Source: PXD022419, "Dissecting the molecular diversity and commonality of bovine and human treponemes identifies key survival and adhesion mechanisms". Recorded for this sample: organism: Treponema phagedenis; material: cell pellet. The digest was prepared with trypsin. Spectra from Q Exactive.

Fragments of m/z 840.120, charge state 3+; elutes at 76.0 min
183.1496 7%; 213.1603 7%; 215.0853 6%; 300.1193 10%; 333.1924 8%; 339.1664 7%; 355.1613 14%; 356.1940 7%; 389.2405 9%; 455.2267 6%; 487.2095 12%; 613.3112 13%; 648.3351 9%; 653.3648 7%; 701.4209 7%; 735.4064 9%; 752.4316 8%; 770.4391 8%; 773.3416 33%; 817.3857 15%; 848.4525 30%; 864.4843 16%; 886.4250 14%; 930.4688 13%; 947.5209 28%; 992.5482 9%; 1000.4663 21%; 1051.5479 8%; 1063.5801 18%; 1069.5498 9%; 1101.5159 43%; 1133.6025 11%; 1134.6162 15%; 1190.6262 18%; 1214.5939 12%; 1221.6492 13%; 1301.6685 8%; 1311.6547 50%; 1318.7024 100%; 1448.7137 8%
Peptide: QNILTTVTDTLPSAAQYQAILEK (prob. 0.90)
Modified residues: none; Molecular formula: C111H184N28O38; Residues the ladder does not order: Q1-I3, L4-V7, T8-L11, Q18-I20, L21-K23
Assignments: 339.1664 (b3-NH3), 356.1940 (b3), 389.2405 (y3), 455.2267 (int PSAAQ), 653.3648 (b6-H2O), 701.4209 (y6), 752.4316 (b7-H2O), 770.4391 (b7), 864.4843 (y7), 992.5482 (y8), 1063.5801 (y9), 1069.5498 (b10-H2O), 1134.6162 (y10), 1221.6492 (y11), 1301.6685 (y12-NH3), 1318.7024 (y12)
Probable second peptide in the scan: GWTPEQIC[+57.0215]AYPITNLC[+57.0215]YAFGR [z=3] - 613.3112 (y5), 773.3416 (y6), 886.4250 (y7), 1000.4663 (y8), 1101.5159 (y9), 1214.5939 (y10), 1311.6547 (y11)